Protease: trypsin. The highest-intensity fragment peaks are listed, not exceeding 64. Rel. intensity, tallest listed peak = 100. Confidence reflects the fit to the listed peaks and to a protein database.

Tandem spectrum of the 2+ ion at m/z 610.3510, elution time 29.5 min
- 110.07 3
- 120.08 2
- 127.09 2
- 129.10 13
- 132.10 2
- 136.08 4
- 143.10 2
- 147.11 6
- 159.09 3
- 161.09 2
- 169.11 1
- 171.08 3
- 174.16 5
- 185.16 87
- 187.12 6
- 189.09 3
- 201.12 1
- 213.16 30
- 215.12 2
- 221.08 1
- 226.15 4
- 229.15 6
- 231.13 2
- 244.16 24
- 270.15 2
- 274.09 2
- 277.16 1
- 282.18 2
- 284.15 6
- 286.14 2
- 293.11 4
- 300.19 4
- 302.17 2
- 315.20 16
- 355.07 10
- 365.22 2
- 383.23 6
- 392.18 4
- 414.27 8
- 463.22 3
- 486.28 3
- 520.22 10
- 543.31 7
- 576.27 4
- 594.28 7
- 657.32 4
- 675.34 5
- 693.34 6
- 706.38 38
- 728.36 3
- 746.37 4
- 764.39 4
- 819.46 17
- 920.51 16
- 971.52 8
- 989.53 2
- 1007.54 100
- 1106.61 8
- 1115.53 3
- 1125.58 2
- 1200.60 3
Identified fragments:
m/z 244.16: y2 +PK
m/z 315.20: y3 +A
m/z 543.31: y5 +EV
m/z 706.38: y6 +Y
m/z 819.46: y7 +I
m/z 920.51: y8 +T
m/z 1007.54: y9 +S
m/z 1106.61: y10 +V
m/z 213.16: b2 +LV
m/z 300.19: b3 +S
m/z 129.10: y1-H2O
m/z 989.53: y9-H2O
m/z 282.18: b3-H2O
m/z 383.23: b4-H2O
m/z 185.16: a2
m/z 161.09: int(ST-CO)
m/z 189.09: int(ST)
m/z 277.16: int(IY)
m/z 293.11: int(YE)
m/z 302.17: int(STI)
m/z 392.18: int(YEV)
m/z 463.22: int(YEVA)
m/z 136.08: imm. Y
Best candidate: LVSTIYEVAPK, 99%
Modifications: none
Chemical formula: C57H94N12O17
Order not fixed by the main ion series: E7-V8, P10-K11